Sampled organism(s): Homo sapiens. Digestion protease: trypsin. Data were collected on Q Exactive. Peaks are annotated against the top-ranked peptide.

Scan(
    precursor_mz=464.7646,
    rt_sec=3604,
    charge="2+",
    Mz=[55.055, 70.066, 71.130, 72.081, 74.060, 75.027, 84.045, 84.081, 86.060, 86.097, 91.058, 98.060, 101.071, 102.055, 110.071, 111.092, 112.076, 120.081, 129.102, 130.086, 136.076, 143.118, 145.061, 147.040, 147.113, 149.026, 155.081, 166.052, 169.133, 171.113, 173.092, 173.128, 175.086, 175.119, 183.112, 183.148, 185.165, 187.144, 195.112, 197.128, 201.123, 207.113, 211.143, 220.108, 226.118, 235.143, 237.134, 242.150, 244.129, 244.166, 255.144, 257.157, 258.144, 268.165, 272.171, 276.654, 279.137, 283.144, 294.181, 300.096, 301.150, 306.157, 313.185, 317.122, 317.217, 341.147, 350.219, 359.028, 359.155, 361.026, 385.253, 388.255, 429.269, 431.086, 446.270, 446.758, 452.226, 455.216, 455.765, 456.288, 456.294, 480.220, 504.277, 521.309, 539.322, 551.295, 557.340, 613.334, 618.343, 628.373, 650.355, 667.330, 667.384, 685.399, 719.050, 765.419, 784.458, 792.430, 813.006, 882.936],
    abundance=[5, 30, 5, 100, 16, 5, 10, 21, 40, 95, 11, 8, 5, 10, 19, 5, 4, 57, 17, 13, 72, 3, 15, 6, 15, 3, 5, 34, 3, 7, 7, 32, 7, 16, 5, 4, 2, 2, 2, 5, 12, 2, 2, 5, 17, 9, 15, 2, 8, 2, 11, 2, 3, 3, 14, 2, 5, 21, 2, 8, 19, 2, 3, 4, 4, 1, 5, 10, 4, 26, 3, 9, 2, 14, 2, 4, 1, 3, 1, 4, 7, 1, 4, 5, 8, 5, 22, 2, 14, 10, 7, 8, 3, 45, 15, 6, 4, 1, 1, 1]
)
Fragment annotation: 175.119: y1 +R, 272.171: y2 +P, 385.253: y3 +L, 456.294: y4 +A, 557.340: y5 +T, 628.373: y6 +A, 685.399: y7 +G, 145.061: b1 +[+43.0058]-T, 244.129: b2 +V, 301.150: b3 +G, 255.144: y2-NH3, 667.384: y7-H2O, 226.118: b2-H2O, 70.066: Imm-P, 72.081: Imm-V, 74.060: Imm-T, 86.097: Imm-L/I
Peptide: [+43.0058]-TVGATALPR
Conf.: fairly high
Share of listed intensity explained: 38%
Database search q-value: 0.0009
Protein match: T-complex protein 1 subunit theta (CCT8, P50990)
Residues: 327-335
Protein's organism: Homo sapiens
Order taken from the database: none